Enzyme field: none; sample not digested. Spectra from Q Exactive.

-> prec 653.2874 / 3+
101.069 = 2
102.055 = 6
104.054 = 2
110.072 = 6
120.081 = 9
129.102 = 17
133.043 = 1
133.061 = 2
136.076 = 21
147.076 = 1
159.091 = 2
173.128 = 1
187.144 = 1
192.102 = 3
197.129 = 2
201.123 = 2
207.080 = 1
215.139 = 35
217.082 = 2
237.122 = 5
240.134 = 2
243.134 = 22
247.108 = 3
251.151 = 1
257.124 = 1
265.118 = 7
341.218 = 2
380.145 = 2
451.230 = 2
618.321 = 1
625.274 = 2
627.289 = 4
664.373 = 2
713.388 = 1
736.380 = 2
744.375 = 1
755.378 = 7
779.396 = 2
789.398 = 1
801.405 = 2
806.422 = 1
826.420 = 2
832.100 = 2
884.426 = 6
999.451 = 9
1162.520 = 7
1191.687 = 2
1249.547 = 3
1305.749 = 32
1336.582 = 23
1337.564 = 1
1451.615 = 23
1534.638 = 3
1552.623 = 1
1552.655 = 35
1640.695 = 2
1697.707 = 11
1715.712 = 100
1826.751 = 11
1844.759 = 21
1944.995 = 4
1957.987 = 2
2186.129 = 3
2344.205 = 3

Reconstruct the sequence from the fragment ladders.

Given a precursor m/z of 653.2874 and a charge of 3+, the neutral mass equals 1956.840 Da.

y ions: C-terminus first, starting mass water plus a proton (19.018):
y2 207.080: +188.062 = a mass that would fit G + M, or S + T
y 627.289: +420.209 = an unresolved gap
y 755.378: +128.089 = K
y 884.426: +129.048 = E
y 999.451: +115.025 = D
y 1162.520: +163.069 = Y
y 1249.547: +87.027 = S
y 1336.582: +87.035 = S
y 1451.615: +115.033 = D
y 1552.655: +101.040 = T
y 1715.712: +163.057 = Y
y 1844.759: +129.047 = E
What remains between the final y ion and the whole peptide (MH+)? 113.09 = L/I

These steps get as far as LEYTDSSYDEK[gap 420.209][gap 188.062], leaving the gaps open. Each L may be isoleucine.

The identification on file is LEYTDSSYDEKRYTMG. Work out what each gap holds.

Gap 420.209 -> RYT (420.212)
Gap 188.062 -> MG (188.062)
Calculated mass 1956.841 Da; observed 1956.840 Da.

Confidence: confident, 99%
Interpreted peaks:
| m/z | ion |
|---|---|
| 1715.712 | y14 |
| 1552.655 | y13 |
| 215.139 | a2 |
| 1336.582 | y11 |
| 1451.615 | y12 |
| 243.134 | b2 |
| 1844.759 | y15 |
| 136.076 | imm(Y) |
| 1826.751 | y15-H2O |
| 1697.707 | y14-H2O |
| 999.451 | y8 |
| 755.378 | y6 |
| 1162.520 | y9 |
| 265.118 | internal YT |
| 884.426 | y7 |
| 102.055 | imm(E) |
| 237.122 | internal YT-CO |
| 627.289 | y5 |
| 1534.638 | y13-H2O |
| 1249.547 | y10 |
| 247.108 | internal YT-H2O |
| 217.082 | internal TD |
| 625.274 | y10++ |
| 380.145 | internal YTD |
| 104.054 | imm(M) |
| 207.080 | y2 |